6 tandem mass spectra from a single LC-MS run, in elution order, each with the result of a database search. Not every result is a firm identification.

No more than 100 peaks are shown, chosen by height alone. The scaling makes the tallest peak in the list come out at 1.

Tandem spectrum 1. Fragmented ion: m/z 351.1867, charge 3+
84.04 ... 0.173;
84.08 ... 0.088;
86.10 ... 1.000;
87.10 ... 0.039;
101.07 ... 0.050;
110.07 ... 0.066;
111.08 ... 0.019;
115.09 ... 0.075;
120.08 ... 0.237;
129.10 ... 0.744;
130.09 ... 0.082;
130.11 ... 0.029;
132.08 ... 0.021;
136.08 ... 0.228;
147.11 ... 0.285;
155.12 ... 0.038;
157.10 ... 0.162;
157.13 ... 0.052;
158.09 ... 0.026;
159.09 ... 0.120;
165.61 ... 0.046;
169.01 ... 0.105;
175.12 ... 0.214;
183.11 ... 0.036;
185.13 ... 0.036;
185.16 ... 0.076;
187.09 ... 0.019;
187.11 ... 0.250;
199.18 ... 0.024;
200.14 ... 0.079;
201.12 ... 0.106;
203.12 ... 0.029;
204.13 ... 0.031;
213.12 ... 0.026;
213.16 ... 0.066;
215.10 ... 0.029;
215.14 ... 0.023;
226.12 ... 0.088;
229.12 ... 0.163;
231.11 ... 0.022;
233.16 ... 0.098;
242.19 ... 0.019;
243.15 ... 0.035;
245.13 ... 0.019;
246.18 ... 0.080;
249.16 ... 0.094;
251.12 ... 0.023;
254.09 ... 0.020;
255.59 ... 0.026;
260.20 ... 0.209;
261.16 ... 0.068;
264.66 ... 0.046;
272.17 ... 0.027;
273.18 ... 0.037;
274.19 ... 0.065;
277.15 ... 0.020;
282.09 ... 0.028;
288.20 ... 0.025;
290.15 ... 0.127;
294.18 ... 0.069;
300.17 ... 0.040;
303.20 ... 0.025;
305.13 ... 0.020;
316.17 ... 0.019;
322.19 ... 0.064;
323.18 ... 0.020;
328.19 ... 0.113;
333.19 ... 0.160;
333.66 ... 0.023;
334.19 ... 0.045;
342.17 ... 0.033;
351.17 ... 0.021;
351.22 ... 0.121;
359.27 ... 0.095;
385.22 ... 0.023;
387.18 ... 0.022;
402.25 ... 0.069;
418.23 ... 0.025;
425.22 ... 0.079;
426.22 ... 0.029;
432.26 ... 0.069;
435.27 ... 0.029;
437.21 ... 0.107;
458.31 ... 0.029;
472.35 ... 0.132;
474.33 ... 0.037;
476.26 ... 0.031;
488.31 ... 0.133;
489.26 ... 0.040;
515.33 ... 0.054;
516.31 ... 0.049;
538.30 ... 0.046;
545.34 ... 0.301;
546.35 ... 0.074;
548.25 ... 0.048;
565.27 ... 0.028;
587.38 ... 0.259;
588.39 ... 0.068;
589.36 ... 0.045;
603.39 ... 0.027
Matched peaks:
- y1, 175.12
- y2, 290.15
- y3, 437.21
- y4, 565.27
- b2, 261.16
- y1-NH3, 158.09
- y4-NH3, 548.25
- y6-NH3^2, 387.18
- b2-H2O, 243.15
- a2, 233.16
- Imm-Q-NH3, 84.04
- Imm-L/I, 86.10
- Imm-Q, 101.07
- Imm-F, 120.08
- Imm-L/I iso1, 87.10
Sequence: FLPQQFDR via the M+1 peak (leaning)

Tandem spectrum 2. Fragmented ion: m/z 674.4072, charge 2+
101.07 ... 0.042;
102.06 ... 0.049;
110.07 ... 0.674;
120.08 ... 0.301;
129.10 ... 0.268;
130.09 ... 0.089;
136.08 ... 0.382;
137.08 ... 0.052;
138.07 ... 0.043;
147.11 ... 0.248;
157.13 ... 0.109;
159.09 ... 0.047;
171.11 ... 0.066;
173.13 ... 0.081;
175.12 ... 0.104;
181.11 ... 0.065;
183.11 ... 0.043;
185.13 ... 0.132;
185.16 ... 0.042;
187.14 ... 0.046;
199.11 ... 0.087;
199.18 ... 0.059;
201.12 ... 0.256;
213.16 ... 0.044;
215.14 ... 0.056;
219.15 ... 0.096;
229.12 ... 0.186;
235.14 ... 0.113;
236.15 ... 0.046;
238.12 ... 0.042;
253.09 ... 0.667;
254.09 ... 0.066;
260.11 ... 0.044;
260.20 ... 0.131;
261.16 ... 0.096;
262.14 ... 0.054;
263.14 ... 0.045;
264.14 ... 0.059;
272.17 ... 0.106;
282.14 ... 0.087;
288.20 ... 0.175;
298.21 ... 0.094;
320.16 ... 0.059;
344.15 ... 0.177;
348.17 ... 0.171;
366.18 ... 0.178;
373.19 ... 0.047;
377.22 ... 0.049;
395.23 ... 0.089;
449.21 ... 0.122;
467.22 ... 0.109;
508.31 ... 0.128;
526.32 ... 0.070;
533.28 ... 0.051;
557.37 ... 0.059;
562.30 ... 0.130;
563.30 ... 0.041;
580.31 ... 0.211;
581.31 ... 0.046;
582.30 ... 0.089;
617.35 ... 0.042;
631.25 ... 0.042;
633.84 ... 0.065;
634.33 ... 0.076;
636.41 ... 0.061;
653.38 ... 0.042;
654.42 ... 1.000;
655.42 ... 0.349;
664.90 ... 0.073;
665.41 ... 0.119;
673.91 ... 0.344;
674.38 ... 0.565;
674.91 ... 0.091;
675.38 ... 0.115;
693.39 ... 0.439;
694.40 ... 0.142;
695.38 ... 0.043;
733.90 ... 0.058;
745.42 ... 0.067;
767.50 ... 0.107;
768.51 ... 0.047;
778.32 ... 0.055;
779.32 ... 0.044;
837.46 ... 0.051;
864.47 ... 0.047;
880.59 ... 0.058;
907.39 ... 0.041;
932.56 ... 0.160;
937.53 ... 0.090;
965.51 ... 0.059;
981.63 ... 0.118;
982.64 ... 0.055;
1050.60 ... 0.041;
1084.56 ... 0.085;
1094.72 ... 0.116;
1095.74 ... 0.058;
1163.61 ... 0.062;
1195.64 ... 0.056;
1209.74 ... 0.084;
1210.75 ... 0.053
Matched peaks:
- y1, 147.11
- y2, 260.20
- y5, 557.37
- y6, 654.42
- y7, 767.50
- y8, 880.59
- y9, 981.63
- y10, 1094.72
- y11, 1209.74
- b2, 253.09
- b3, 366.18
- b4, 467.22
- b5, 580.31
- b6, 693.39
- y1-H2O, 129.10
- y1-NH3, 130.09
- y6-H2O, 636.41
- b3-H2O, 348.17
- b4-H2O, 449.21
- b5-H2O, 562.30
- precursor-H2O^2, 664.90
- precursor^2, 673.91
- internal SL-CO, 173.13
- internal SL-H2O, 183.11
- internal LT-CO, 187.14
- internal SL, 201.12
- internal LT, 215.14
- internal DL, 229.12
- internal PPS-H2O, 264.14
- internal PPS, 282.14
- internal IPPS, 395.23
- internal PPSLL, 508.31
- Imm-H, 110.07
- b2 iso1, 254.09
- b5 iso1, 581.31
- y6 iso1, 655.42
- precursor-H2O^2 iso1, 665.41
- b6 iso1, 694.40
- y7 iso1, 768.51
- y9 iso1, 982.64
- y11 iso1, 1210.75
Sequence: HDLTLIPPSLLK via the M+1 peak (confident)
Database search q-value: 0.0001; Protein match: Epoxide hydrolase (PSYICH_LOCUS5560, A0A9P0GB51); Residues: 402-413

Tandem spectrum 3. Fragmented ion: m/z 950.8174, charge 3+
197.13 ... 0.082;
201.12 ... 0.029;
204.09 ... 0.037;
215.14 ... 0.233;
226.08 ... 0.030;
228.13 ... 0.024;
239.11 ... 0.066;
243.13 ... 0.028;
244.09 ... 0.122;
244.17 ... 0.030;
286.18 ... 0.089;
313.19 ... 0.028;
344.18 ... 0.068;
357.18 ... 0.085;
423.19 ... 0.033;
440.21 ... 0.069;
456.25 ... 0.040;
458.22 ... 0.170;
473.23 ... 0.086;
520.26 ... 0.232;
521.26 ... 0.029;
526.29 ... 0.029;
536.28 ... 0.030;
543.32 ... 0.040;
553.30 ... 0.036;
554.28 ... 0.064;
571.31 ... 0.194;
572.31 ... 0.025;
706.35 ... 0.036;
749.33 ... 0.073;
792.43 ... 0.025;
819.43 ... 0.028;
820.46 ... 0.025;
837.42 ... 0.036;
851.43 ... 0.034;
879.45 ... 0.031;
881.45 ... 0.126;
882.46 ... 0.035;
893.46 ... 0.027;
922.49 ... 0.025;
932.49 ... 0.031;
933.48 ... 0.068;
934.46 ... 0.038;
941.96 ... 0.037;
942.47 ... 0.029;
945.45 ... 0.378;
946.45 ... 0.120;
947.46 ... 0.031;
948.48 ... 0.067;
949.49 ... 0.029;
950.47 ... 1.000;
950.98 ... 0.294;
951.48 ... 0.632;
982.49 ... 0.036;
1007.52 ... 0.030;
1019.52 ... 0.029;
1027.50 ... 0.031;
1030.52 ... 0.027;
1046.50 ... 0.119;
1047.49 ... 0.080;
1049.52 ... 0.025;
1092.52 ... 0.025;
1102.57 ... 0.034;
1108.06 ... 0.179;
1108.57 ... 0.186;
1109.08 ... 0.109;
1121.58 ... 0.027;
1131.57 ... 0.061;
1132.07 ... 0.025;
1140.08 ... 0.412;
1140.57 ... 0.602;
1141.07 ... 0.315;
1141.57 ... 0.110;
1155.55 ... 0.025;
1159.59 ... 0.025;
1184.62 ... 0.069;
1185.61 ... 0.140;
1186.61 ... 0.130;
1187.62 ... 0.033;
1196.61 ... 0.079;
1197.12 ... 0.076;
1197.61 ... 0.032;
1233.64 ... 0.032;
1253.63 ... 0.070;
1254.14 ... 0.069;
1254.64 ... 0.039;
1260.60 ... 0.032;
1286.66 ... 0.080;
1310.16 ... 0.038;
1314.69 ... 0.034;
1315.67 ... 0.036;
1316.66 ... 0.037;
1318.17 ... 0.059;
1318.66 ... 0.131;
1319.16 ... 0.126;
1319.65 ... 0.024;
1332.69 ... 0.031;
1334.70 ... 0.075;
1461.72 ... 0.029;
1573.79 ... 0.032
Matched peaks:
- y4, 520.26
- y6, 749.33
- y8, 945.45
- y8^2, 473.23
- y9, 1046.50
- y10, 1159.59
- y14, 1573.79
- y17^2, 941.96
- y21^2, 1140.08
- y22^2, 1196.61
- y23^2, 1253.63
- y24^2, 1318.17
- b2, 215.14
- b3, 344.18
- b4, 458.22
- b5, 571.31
- b21^2, 1108.06
- y4-CH4SO, 456.25
- y8-CH4SO, 881.45
- y9-CH4SO, 982.49
- y21-NH3^2, 1131.57
- b2-H2O, 197.13
- b4-H2O, 440.21
- b5-H2O, 553.30
- b5-NH3, 554.28
- b11-H2O, 1121.58
- b16-NH3^2, 837.42
- a5, 543.32
- internal EN-H2O, 226.08
- internal NL, 228.13
- internal IE, 243.13
- internal EN, 244.09
- internal LTA, 286.18
- internal IEN, 357.18
- y4 iso1, 521.26
- b5 iso1, 572.31
- y8-CH4SO iso1, 882.46
- y17^2 iso1, 942.47
- y8 iso1, 946.45
- b21^2 iso1, 1108.57
- b21^2 iso2, 1109.08
- y21-NH3^2 iso1, 1132.07
- y21^2 iso1, 1140.57
- y21^2 iso2, 1141.07
- y21^2 iso3, 1141.57
- y22^2 iso1, 1197.12
- y22^2 iso2, 1197.61
- y23^2 iso1, 1254.14
- y23^2 iso2, 1254.64
Sequence: TIENLPEGLTAHLEATLTPVNDPTM(ox)R via the M+1 peak (confident)
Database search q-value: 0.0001; Protein match: Titin (PSYICH_LOCUS13344, A0A9P0D1M7); Residues: 1946-1971

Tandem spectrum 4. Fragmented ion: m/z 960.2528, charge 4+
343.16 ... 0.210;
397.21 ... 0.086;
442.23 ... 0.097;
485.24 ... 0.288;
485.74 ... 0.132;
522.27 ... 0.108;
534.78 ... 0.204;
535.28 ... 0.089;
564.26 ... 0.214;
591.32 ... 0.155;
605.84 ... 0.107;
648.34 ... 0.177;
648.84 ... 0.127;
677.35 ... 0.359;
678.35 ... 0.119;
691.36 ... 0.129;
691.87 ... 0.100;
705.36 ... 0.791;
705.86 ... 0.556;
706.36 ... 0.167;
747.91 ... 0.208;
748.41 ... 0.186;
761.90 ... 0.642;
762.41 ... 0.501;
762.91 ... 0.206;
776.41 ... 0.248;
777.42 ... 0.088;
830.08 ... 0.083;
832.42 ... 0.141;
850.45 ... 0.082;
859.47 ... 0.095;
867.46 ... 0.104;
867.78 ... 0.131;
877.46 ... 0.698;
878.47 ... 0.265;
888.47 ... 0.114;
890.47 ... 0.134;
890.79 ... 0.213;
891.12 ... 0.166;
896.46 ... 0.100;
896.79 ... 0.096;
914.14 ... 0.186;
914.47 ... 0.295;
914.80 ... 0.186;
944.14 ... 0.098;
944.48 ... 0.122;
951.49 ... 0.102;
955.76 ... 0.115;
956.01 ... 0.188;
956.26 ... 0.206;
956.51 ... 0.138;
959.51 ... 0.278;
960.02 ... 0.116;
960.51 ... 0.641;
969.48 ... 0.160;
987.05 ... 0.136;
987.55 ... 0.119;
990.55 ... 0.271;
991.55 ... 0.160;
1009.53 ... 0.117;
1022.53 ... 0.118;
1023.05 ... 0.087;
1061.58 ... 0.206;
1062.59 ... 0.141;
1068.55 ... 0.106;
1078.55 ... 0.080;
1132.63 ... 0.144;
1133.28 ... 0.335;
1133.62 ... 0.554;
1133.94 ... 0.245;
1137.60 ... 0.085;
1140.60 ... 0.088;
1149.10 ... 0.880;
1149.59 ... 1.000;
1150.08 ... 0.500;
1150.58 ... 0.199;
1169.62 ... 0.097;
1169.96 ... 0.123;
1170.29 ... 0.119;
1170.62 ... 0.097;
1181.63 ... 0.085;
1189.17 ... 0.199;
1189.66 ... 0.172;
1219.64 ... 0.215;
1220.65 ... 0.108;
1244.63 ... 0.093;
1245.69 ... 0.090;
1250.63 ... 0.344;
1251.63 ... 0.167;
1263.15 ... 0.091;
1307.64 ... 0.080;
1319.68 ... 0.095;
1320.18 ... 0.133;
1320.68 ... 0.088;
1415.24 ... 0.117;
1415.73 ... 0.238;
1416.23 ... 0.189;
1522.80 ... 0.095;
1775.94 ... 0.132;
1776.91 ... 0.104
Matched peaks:
- y5, 564.26
- y6, 677.35
- y7, 776.41
- y8, 877.46
- y9, 990.55
- y10, 1061.58
- y11, 1132.63
- y12, 1219.64
- y17, 1775.94
- y17^2, 888.47
- y22^2, 1149.10
- y25^2, 1319.68
- y8-H2O, 859.47
- y22-NH3^2, 1140.60
- b12-NH3^2, 648.34
- b13-NH3^2, 705.36
- b14-NH3, 1522.80
- b14-NH3^2, 761.90
- b19-NH3^2, 1022.53
- b27-NH3^2, 1415.24
- internal PTSVH, 522.27
- b12-NH3^2 iso1, 648.84
- y6 iso1, 678.35
- b13-NH3^2 iso1, 705.86
- b13-NH3^2 iso2, 706.36
- b14-NH3^2 iso1, 762.41
- b14-NH3^2 iso2, 762.91
- y7 iso1, 777.42
- y8 iso1, 878.47
- y9 iso1, 991.55
- y10 iso1, 1062.59
- y22^2 iso1, 1149.59
- y22^2 iso2, 1150.08
- y22^2 iso3, 1150.58
- y12 iso1, 1220.65
- y25^2 iso1, 1320.18
- y25^2 iso2, 1320.68
- b27-NH3^2 iso1, 1415.73
- b27-NH3^2 iso2, 1416.23
Sequence: AELP(ox)SHVVHVLNNLPTSVHPMSQLSAAITVLNSESK via the M+2 peak (leaning) / AELPSH(ox)VVHVLNNLPTSVHPMSQLSAAITVLNSESK via the M+2 peak (doubtful)
The fragments leave the site open.
Protein match: Citrate synthase (PSYICH_LOCUS8557, A0A9P0CYN4); Residues: 148-183

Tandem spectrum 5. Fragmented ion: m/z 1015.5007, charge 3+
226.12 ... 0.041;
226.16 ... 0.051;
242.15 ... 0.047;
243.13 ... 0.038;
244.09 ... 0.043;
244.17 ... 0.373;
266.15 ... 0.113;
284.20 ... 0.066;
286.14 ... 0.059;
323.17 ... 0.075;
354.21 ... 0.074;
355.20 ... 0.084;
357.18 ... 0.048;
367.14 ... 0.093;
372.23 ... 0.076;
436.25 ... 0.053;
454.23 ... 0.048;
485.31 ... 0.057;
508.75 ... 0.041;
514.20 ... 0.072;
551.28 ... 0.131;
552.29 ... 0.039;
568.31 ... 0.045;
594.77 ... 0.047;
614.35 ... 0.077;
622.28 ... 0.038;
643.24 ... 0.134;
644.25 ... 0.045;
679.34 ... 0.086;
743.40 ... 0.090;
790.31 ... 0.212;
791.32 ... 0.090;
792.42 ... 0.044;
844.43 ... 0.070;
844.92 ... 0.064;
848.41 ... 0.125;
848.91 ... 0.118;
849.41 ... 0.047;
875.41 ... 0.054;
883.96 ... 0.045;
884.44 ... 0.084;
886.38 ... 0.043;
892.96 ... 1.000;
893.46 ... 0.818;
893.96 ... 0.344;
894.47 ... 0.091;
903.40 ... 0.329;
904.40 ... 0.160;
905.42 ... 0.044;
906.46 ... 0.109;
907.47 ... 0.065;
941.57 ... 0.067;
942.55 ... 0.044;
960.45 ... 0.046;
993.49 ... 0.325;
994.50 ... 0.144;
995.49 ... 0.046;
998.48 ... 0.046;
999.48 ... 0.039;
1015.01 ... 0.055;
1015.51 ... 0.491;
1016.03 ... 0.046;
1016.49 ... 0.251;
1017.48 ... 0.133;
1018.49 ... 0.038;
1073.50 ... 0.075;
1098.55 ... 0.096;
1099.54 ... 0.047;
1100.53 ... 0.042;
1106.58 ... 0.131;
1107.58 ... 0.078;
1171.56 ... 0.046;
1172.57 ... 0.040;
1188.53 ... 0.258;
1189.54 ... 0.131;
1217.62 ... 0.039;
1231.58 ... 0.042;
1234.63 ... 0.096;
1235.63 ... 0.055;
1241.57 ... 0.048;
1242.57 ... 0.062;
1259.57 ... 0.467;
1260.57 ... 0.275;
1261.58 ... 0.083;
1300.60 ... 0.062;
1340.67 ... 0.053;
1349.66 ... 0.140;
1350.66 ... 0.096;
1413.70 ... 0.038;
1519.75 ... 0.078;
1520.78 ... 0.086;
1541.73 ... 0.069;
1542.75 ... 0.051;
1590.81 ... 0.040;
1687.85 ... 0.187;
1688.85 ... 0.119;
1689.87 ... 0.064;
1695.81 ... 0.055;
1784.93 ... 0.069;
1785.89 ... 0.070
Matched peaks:
- y2, 244.17
- y3, 372.23
- y4, 485.31
- y5, 614.35
- y6, 743.40
- y7, 906.46
- y8, 993.49
- y9, 1106.58
- y10, 1234.63
- y11, 1349.66
- y13, 1519.75
- y14, 1590.81
- y15, 1687.85
- y15^2, 844.43
- y16, 1784.93
- y16^2, 892.96
- b3, 367.14
- b4, 514.20
- b5, 643.24
- b6, 790.31
- b7, 903.40
- b8^2, 508.75
- b9, 1073.50
- b10, 1188.53
- b10^2, 594.77
- b11, 1259.57
- b17^2, 905.42
- y2-H2O, 226.16
- y3-H2O, 354.21
- y3-NH3, 355.20
- y10-NH3, 1217.62
- y16-H2O^2, 883.96
- y16-NH3^2, 884.44
- b7-NH3, 886.38
- b8-H2O, 998.48
- b11-H2O, 1241.57
- b11-NH3, 1242.57
- b18-H2O^2, 960.45
- a7, 875.41
- a11, 1231.58
- internal QP, 226.12
- internal QL, 242.15
- internal EI, 243.13
- internal DQ, 244.09
- internal APP, 266.15
- internal LLG, 284.20
- internal LGD, 286.14
- internal PPAG, 323.17
- internal LDQ, 357.18
- internal PPAGL, 436.25
- internal PAGLD, 454.23
- internal PPAGLD, 551.28
- internal PPAGLD iso1, 552.29
- b5 iso1, 644.25
- b6 iso1, 791.32
- y16^2 iso1, 893.46
- y16^2 iso2, 893.96
- y16^2 iso3, 894.47
- b7 iso1, 904.40
- y7 iso1, 907.47
- y8 iso1, 994.50
- y8 iso2, 995.49
- b8-H2O iso1, 999.48
- y9 iso1, 1107.58
- b10 iso1, 1189.54
- y10 iso1, 1235.63
- b11 iso1, 1260.57
- b11 iso2, 1261.58
- y11 iso1, 1350.66
- y15 iso1, 1688.85
- y15 iso2, 1689.87
Sequence: DNHFEFLLGDAPPAGLDQLSYEEIQPK via the M+1 peak (confident)
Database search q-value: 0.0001; Protein match: Eukaryotic translation initiation factor 4 gamma 3 (PSYICH_LOCUS8672, A0A9P0GFD5); Residues: 1449-1475

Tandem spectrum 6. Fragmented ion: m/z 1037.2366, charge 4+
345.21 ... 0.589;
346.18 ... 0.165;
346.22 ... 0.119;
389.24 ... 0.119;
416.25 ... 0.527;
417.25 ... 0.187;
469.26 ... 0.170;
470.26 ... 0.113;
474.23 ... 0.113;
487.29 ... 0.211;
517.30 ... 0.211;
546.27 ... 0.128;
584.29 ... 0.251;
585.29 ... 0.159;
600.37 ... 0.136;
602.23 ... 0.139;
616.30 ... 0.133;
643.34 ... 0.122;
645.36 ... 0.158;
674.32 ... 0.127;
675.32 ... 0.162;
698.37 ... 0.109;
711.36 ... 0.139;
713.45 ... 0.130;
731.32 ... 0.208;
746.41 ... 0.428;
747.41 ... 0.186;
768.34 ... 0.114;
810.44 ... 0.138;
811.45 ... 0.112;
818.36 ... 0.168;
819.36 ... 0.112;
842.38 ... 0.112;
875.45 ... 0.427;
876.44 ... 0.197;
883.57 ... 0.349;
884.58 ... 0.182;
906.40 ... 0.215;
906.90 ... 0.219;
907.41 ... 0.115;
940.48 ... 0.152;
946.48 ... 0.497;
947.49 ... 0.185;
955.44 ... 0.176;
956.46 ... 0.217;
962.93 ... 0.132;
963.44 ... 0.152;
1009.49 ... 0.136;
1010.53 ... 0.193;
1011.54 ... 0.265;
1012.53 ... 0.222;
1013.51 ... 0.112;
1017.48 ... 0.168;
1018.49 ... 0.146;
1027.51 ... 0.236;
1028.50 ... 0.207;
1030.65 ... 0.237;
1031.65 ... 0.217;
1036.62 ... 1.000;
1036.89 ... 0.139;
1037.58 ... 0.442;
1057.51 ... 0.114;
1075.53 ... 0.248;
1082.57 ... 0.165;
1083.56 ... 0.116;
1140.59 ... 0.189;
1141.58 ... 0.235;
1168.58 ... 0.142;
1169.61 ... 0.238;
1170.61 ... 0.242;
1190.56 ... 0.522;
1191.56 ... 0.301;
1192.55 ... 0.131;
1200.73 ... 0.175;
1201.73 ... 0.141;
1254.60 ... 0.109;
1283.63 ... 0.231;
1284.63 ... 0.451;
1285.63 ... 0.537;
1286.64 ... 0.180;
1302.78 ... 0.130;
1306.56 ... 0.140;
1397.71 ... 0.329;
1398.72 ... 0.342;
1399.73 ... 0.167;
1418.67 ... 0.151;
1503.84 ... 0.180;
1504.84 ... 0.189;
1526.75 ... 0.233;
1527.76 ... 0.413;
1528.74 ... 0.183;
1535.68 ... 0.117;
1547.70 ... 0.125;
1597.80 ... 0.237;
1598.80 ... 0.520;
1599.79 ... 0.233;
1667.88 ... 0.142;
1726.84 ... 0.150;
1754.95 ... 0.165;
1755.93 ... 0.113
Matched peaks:
- y3, 389.24
- y4, 517.30
- y5, 645.36
- y6, 746.41
- y7, 875.45
- y8, 946.48
- y9, 1075.53
- y10, 1190.56
- y12, 1418.67
- y13, 1547.70
- y17^2, 1017.48
- b9, 955.44
- b14, 1535.68
- b14^2, 768.34
- b16^2, 906.40
- b17^2, 962.93
- y9-H2O, 1057.51
- y11-H2O, 1285.63
- internal PFLEE, 616.30
- internal PFLEED, 731.32
- y6 iso1, 747.41
- y7 iso1, 876.44
- b16^2 iso1, 906.90
- b16^2 iso2, 907.41
- y8 iso1, 947.49
- b17^2 iso1, 963.44
- y10 iso1, 1191.56
- y11-H2O iso1, 1286.64
Sequence: NDPDKTGQVNFDGFFEIVSPFLEEDLDEAETQQELK via the M+2 peak (confident)
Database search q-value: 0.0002; Protein match: EF-hand domain-containing protein (PSYICH_LOCUS7317, A0A9P0CXV4); Residues: 54-89

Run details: The sample is from Psylliodes chrysocephalus. The sample: material: whole body, adult females (pool of 4). Proteins were proteolysed with trypsin. Spectra were acquired by HCD fragmentation; the instrument was Q Exactive.